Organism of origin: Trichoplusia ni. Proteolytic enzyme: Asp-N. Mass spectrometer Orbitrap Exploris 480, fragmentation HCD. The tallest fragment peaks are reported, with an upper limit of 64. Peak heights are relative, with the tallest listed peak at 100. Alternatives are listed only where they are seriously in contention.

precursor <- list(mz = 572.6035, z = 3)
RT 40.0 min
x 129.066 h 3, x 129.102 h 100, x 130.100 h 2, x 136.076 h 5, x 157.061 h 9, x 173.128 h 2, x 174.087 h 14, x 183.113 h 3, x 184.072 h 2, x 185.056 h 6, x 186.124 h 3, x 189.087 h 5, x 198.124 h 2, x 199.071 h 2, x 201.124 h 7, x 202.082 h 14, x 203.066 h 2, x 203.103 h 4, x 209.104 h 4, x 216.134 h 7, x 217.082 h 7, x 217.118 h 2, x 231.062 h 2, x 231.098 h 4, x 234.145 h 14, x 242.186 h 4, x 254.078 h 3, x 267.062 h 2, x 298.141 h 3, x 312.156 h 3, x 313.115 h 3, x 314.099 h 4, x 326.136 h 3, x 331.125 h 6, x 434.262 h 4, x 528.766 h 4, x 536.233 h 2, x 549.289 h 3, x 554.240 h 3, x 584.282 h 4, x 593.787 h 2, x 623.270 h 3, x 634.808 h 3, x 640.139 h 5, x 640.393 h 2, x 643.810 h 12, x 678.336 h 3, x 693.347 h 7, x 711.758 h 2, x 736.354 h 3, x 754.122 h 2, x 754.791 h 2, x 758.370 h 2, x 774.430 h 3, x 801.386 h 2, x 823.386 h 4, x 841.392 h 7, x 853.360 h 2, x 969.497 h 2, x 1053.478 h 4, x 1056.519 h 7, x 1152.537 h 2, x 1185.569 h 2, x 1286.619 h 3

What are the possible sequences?
NSEVTESKYEDSLKS, very strong, 99%

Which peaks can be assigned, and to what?
| m/z | ion |
|---|---|
| 234.145 | y2 |
| 434.262 | y4 |
| 549.289 | y5 |
| 678.336 | y6 |
| 841.392 | y7 |
| 969.497 | y8 |
| 1056.519 | y9 |
| 528.766 | y9^2 |
| 1185.569 | y10 |
| 1286.619 | y11 |
| 643.810 | y11^2 |
| 693.347 | y12^2 |
| 801.386 | y14^2 |
| 202.082 | b2 |
| 331.125 | b3 |
| 216.134 | y2-H2O |
| 217.118 | y2-NH3 |
| 823.386 | y7-H2O |
| 584.282 | y10-H2O^2 |
| 634.808 | y11-H2O^2 |
| 184.072 | b2-H2O |
| 185.056 | b2-NH3 |
| 313.115 | b3-H2O |
| 314.099 | b3-NH3 |
| 174.087 | a2 |
| 536.233 | int. KYED |
| 136.076 | imm(Y) |